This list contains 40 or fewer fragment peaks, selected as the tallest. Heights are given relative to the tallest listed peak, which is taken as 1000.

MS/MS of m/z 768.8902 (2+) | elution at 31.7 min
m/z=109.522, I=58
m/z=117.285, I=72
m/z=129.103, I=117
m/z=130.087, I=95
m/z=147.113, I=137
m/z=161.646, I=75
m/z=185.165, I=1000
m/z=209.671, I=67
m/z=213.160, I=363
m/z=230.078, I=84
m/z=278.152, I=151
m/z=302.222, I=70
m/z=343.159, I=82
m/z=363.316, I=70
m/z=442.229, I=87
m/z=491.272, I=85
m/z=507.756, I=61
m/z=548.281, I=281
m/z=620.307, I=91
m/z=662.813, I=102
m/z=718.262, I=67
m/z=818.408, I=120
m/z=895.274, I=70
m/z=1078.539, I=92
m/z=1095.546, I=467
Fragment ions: 147.113 [y1 +K], 278.152 [y2 +M], 491.272 [y4 +NV], 620.307 [y5 +E], 1095.546 [y9], 548.281 [y9^2+], 662.813 [y11^2+ +ND], 213.160 [b2 +VI], 442.229 [b4 +ND], 129.103 [y1-H2O], 130.087 [y1-NH3], 1078.539 [y9-NH3], 185.165 [a2], 230.078 [internal ND], 343.159 [internal IND]
Peptide: VINDPSYKENVMK (near certain, 99%)
Mods: none | Elemental formula: C67H109N17O22S | Calculated monoisotopic mass: 1535.7654 Da | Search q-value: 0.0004 | Measured neutral mass: 1535.766 Da | Residues whose order the peaks leave open: V1-I2, N3-D4, P5-K8, N10-V11

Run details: The sample originates from Homo sapiens. The sample: run type: fraction series; material: kidney cortex biopsy, pooled; fraction: gel slice 14. enzyme=trypsin. The experiment used Q Exactive HF as its mass spectrometer.